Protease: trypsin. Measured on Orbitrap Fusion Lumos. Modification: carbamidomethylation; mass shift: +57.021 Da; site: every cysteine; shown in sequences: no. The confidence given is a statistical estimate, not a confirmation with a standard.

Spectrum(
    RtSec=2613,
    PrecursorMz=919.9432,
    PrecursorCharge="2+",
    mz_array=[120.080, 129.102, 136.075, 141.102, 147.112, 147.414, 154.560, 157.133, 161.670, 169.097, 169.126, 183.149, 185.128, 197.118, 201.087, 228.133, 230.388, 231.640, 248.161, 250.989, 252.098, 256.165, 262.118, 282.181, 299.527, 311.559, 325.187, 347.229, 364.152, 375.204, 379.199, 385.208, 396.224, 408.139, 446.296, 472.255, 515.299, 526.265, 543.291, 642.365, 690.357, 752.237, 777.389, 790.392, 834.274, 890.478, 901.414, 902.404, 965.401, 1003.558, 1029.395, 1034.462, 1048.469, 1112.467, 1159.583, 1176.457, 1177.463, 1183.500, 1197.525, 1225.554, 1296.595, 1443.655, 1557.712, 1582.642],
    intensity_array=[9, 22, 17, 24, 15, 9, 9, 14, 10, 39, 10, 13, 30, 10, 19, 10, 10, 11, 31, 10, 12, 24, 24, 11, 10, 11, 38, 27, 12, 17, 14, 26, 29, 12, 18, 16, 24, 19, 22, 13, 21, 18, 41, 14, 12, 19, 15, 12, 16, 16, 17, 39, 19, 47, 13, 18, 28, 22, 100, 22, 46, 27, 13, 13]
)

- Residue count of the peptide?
  16 residues long.

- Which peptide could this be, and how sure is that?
  APLNFVYDENDDVVTK (confidence 99%)

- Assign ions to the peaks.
  - y1, 147.112
- y2, 248.161
- y3, 347.229
- y4, 446.296
- y7, 790.392
- y9, 1034.462
- y10, 1197.525
- y11, 1296.595
- y12, 1443.655
- y13, 1557.712
- b2, 169.097
- b3, 282.181
- b4, 396.224
- b5, 543.291
- b6, 642.365
- y1-H2O, 129.102
- y8-NH3, 902.404
- b4-NH3, 379.199
- b5-NH3, 526.265
- a2, 141.102
- a5, 515.299
- int(LN), 228.133
- int(NF), 262.118
- int(PLN), 325.187
- int(LNF), 375.204
- int(YDE), 408.139
- int(PLNF), 472.255
- F immonium, 120.080
- Y immonium, 136.075

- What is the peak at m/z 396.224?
  m/z 396.224 is assigned as b4, that is, the first 4 residues (APLN), charge 1+.